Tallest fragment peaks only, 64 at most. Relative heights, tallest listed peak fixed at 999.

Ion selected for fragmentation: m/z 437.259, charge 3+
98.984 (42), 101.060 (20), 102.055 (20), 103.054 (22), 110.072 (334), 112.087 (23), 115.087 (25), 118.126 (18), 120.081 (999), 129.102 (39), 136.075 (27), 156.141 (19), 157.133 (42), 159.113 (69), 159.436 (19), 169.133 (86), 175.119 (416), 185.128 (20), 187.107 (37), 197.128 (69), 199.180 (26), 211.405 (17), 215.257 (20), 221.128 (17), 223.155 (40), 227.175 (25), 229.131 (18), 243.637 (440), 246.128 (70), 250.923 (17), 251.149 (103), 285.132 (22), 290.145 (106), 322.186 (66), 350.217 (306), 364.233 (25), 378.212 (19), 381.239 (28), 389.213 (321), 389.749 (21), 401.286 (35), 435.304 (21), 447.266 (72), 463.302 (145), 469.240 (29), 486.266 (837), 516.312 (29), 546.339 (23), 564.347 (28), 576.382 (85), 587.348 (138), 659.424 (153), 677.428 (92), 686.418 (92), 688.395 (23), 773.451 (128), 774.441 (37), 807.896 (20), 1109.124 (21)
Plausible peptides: {"LVHLLTFPVDR": "99%"}
Mods: none
Chemical formula: C62H100N16O15
Calculated monoisotopic mass: 1308.7554 Da
Protein: Uncharacterized protein (TGGT1_240980, S7URE9)
Protein's organism: Toxoplasma gondii
Residues the ladder does not order: L1-H3
Peak assignments: 110.07 = immonium H, 112.09 = immonium R-NH3, 120.08 = immonium F, 169.13 = int(PV-CO), 175.12 = y1+, 197.13 = int(PV), 199.18 = int(LL-CO), 223.16 = int(HL-CO), 227.18 = int(LL), 243.64 = y4++, 251.15 = int(HL), 290.15 = y2+, 350.22 = b3+, 364.23 = int(HLL), 389.21 = y3+, 435.30 = a4+, 463.30 = b4+, 469.24 = y4-NH3+, 486.27 = y4+, 576.38 = b5+, 659.42 = b6-H2O+, 677.43 = b6+

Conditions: Material from Toxoplasma gondii GT1 was analysed. Protease for the digest: trypsin. Run on Q Exactive Plus.